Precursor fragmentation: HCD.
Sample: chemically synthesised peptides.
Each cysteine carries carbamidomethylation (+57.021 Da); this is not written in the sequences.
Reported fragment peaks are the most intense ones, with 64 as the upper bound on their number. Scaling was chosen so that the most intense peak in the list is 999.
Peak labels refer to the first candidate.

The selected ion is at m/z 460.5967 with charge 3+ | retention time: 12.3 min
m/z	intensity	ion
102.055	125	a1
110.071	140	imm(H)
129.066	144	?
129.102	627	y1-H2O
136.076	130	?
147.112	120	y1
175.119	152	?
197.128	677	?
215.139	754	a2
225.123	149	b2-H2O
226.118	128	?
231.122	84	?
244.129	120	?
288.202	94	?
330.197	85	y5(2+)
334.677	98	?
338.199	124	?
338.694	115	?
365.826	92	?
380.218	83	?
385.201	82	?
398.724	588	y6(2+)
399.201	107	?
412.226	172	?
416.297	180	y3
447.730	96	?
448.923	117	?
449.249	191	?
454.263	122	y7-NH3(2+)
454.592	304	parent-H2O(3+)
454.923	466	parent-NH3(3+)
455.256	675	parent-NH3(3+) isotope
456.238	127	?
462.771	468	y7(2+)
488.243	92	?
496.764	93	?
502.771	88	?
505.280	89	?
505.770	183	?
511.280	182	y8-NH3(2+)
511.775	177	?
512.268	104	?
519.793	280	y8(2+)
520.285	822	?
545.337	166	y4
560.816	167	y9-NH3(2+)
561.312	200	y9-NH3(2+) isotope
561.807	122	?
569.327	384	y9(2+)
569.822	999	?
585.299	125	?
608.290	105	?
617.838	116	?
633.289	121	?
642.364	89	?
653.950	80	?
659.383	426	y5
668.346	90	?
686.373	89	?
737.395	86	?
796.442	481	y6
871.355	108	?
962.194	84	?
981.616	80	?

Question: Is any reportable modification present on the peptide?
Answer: No, none.

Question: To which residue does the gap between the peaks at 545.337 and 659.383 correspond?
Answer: For a gap of 114.046, the match is asparagine (N), with residue mass 114.043.

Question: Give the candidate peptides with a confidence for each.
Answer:
1) EIVNKHNELRK [confident]

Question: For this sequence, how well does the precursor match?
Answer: The calculated m/z equals 460.5966; accordingly, the error equals +0.1 ppm.

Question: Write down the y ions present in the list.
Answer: y1, y3, y4, y5, y6, y7, y8 and y9.

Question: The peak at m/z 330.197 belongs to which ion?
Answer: The peak at m/z 330.197 is y5(2+): the last 5 residues (NELRK), charge 2+.